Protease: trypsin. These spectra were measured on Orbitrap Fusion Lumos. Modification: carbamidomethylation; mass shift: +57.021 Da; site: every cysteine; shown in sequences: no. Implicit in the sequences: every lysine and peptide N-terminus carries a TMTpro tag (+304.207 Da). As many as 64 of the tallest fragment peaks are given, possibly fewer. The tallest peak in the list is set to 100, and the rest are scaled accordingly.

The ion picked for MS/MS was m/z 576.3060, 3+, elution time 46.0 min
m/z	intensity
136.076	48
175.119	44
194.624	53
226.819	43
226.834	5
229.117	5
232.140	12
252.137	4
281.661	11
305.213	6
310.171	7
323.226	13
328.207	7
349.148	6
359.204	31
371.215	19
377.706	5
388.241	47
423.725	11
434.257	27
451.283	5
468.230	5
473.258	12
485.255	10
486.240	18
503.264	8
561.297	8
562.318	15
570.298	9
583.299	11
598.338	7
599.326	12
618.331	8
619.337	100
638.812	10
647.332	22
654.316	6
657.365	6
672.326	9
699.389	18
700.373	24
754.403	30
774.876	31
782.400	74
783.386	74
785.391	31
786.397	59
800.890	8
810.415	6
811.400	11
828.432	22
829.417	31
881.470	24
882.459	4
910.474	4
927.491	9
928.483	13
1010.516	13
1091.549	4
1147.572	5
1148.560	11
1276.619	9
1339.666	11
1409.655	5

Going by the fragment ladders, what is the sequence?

Precursor (3+) at m/z 576.3060: neutral mass 1725.896 Da.

y ladder from the C-terminus, baseline water + proton = 19.018:
y1 175.119: +156.101 = R
y3 388.241: +213.122 = a gap that may be G + R, or N + V (this step gives no order)
y4 503.264: +115.023 = D
Last y -> MH+ (whole peptide): 1223.64 = a gap (residues unknown)

b fragments, read from the N-terminus, starting with one proton (1.007):
b1 434.257: +433.250 = E with the terminal +304.21
b2 562.318: +128.061 = Q
b3 619.337: +57.019 = G
b4 782.400: +163.063 = Y
b5 881.470: +99.070 = V
b6 1010.516: +129.046 = E
b(n) 1339.666: +329.150 = a gap (residues unknown)
From the final b ion to the full peptide (MH+, water subtracted): 369.23 = a gap (residues unknown)

Given the precursor mass, the b ion at 1010.516 and the y ion at 503.264 break bonds that are 214.13 apart: a gap that may be L/I + T (this step gives no order)

What the steps support is EQGYVE(214.13 Da)D(213.122 Da)R; they leave the rest open.

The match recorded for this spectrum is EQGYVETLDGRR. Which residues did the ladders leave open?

Gap 214.13 -> TL (214.132)
Gap 213.122 -> GR (213.123)
Total: 1725.897 Da calculated, 1725.896 Da from the precursor.

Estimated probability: 0.99
Peak labels: y1 175.119, y3 388.241, y3++ 194.624, y4 503.264, y4++ 252.137, y6++ 359.204, y7++ 423.725, y8++ 473.258, y10++ 583.299, y11++ 647.332, b1 434.257, b2 562.318, b3 619.337, b4 782.400, b5 881.470, b6 1010.516, b9 1339.666, y3-NH3 371.215, y4-H2O 485.255, y4-NH3 486.240, y5-H2O 598.338, y5-NH3 599.326, y6-H2O 699.389, y6-NH3 700.373, y7-H2O 828.432, y7-NH3 829.417, y8-H2O 927.491, y8-NH3 928.483, y9-NH3 1091.549, y10-NH3 1148.560, y11-NH3 1276.619, y11-NH3++ 638.812, a4 754.403, parent-H2O+++ 570.298, internal VE 229.117, internal QGY 349.148, Y immonium 136.076, cleaved tag 305.213